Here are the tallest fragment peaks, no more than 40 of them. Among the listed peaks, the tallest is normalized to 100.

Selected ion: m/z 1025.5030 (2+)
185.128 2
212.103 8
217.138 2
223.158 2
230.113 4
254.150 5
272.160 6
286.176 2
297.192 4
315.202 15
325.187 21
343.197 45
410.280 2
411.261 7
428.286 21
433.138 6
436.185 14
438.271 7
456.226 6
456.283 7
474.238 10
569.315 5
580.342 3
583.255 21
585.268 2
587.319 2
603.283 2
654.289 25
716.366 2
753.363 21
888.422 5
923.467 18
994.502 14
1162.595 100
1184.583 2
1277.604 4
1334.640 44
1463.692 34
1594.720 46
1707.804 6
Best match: IGTAIMEGDPAAGIVAFC(+57.02)EK
Match probability: 0.99
Also possible: none close
Modified residues: carbamidomethylation on C18
Precursor error: +0.2 ppm
Explained intensity: 92%
Cleavages seen: 13 of 19
From protein: Putative UspA domain protein (NVIE_006640, A0A060HDV8)
Protein positions: 83-102
Taxon: Nitrososphaera viennensis
Identified fragments: 185.128 is internal AI, 212.103 is internal GTA-H2O, 230.113 is internal GTA, 254.150 is b3-H2O, 272.160 is b3, 286.176 is internal TAI, 315.202 is a4, 325.187 is b4-H2O, 343.197 is b4, 428.286 is a5, 433.138 is internal MEGD, 436.185 is y3, 438.271 is b5-H2O, 456.283 is b5, 569.315 is b6-H2O, 583.255 is y4, 587.319 is b6, 654.289 is y5, 716.366 is b7, 753.363 is y6, 888.422 is b9, 923.467 is y8, 994.502 is y9, 1162.595 is y11, 1277.604 is y12, 1334.640 is y13, 1463.692 is y14, 1594.720 is y15, 1707.804 is y16

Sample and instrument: Sample species: Nitrososphaera viennensis EN76. The sample: strain: EN76; material: cells; treatment: copper limitation (TETA chelator); time: 13 days; extract: TRIzol protein extract. Proteolytic enzyme: trypsin. Spectrometer: Q Exactive Plus. The peak lists were processed by MaxQuant, which moves fragments of known charge to their 1+ m/z.